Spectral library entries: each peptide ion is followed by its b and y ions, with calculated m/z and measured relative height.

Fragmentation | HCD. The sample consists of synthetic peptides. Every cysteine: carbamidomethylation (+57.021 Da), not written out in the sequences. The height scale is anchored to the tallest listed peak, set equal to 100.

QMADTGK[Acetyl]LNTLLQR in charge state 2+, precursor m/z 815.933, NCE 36
175.119 55 y1
260.106 20 b2
303.178 26 y2
331.143 8 b3
416.262 34 y3
529.346 22 y4
630.393 41 y5
744.436 74 y6
857.520 100 y7
1027.626 26 y8
1084.647 91 y9
1185.695 82 y10
1300.722 49 y11
1371.759 59 y12
1502.800 5 y13

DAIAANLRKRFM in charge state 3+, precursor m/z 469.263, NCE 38
150.058 2 y1
187.071 12 b2
297.127 2 y2
300.155 2 b3
425.758 2 y6++
482.779 2 y7++
518.298 18 y8++
553.816 100 y9++
581.323 4 y4
610.358 45 y10++
645.877 2 y11++

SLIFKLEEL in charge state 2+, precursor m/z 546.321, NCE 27
132.102 18 y1
201.123 72 b2
261.145 2 y2
314.207 15 b3
446.263 14 y7++
461.276 2 b4
503.271 4 y4
589.371 2 b5
631.366 39 y5
702.455 4 b6
778.435 100 y6
831.497 10 b7
891.519 95 y7
960.540 15 b8

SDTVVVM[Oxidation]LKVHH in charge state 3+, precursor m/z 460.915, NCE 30
156.077 67 y1
203.066 53 b2
293.136 8 y2
304.114 19 b3
390.713 25 y6++
403.182 4 b4
440.247 45 y7++
489.781 100 y8++
520.299 10 y4
539.315 36 y9++
589.839 26 y10++
633.383 16 y5
647.353 5 y11++
780.419 24 y6
879.487 15 y7
978.555 10 y8

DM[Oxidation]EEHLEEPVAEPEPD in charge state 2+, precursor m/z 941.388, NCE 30
134.045 2 y1
231.098 100 y2
360.140 2 y3
457.193 16 y4
563.721 4 b9++
586.235 2 y5
648.774 1 b11++
658.214 6 b5
771.298 7 b6
853.394 2 y8
900.340 9 b7
1029.383 21 b8
1126.436 1 b9
1225.504 7 b10
1296.541 5 b11
1425.584 12 b12
1651.679 3 b14

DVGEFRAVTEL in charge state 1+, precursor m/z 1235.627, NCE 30
215.103 3 b2
401.167 7 b4
548.235 4 b5
688.399 3 y6
704.336 18 b6
775.373 3 b7
835.467 52 y7
874.442 4 b8
975.489 3 b9
1021.531 3 y9
1104.532 23 b10
1120.600 100 y10

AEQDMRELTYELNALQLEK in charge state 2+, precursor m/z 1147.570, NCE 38
147.113 56 y1
201.087 14 b2
276.155 51 y2
329.146 6 b3
389.239 71 y3
444.173 14 b4
517.298 31 y4
537.748 14 b9++
619.280 15 b10++
630.382 24 y5
683.801 62 b11++
701.419 15 y6
731.314 21 b6
740.343 14 b12++
797.364 12 b13++
815.462 8 y7
832.883 85 b14++
860.357 22 b7
925.988 10 y15++
928.546 6 y8
973.441 56 b8
1047.530 3 y17++
1074.488 60 b9
1220.652 2 y10
1237.552 46 b10
1321.700 3 y11
1366.594 100 b11
1479.678 24 b12
1593.721 22 b13
1664.758 16 b14
1777.843 9 b15
1905.901 3 b16

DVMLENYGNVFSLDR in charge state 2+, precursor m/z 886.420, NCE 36
175.119 58 y1
215.103 100 b2
290.146 14 y2
346.143 57 b3
403.230 9 y3
459.227 11 b4
490.262 33 y4
588.270 4 b5
637.330 42 y5
702.313 1 b6
736.399 17 y6
850.442 14 y7
865.376 3 b7
907.463 83 y8
1070.526 36 y9
1184.569 56 y10
1313.612 43 y11
1426.696 16 y12
1557.737 4 y13

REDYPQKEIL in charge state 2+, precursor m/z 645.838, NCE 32
132.102 4 y1
245.186 9 y2
286.151 2 b2
331.151 3 b5++
395.180 2 b6++
401.178 43 b3
459.227 4 b7++
502.324 6 y4
523.749 100 b8++
564.241 66 b4
580.291 31 b9++
661.294 5 b5
727.435 3 y6
789.353 90 b6
890.498 2 y7
917.448 26 b7
1046.490 15 b8

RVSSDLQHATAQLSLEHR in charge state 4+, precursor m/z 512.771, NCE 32
156.593 3 y2++
175.119 22 y1
277.656 6 y4++
312.178 32 y2
321.172 18 y5++
377.714 8 y6++
441.220 40 y3
462.238 22 b8++
464.244 3 y12+++
497.757 28 b9++
527.786 3 y9++
545.268 22 b5
548.281 39 b10++
554.305 49 y4
583.799 47 b11++
625.322 3 b17+++
631.326 3 y17+++
631.834 8 y11++
641.337 74 y5
647.829 100 b12++
658.352 9 b6
695.863 4 y12++
704.371 14 b13++
747.887 7 b14++
754.421 18 y6
786.410 18 b7
923.469 4 b8